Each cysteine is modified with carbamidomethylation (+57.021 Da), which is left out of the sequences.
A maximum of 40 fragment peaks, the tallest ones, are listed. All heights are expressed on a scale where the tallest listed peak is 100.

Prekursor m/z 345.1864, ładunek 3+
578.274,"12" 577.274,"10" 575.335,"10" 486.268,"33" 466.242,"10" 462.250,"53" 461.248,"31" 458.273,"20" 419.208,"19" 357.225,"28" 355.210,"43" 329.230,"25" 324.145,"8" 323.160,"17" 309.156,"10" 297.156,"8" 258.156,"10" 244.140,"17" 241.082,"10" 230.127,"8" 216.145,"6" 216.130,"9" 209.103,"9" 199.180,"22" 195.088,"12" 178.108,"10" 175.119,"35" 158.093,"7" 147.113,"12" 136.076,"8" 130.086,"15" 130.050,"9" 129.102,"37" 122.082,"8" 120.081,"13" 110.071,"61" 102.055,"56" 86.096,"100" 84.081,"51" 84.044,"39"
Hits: no reliable match
Neutral mass: 1032.537 Da

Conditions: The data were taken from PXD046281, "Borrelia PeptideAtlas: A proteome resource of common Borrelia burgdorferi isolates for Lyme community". The sample was sourced from Borreliella burgdorferi. Conditions of this sample: run type: fraction series; strain: B31-5A4; extract: total proteome, high pH reversed-phase fractionation; fraction: fraction 9.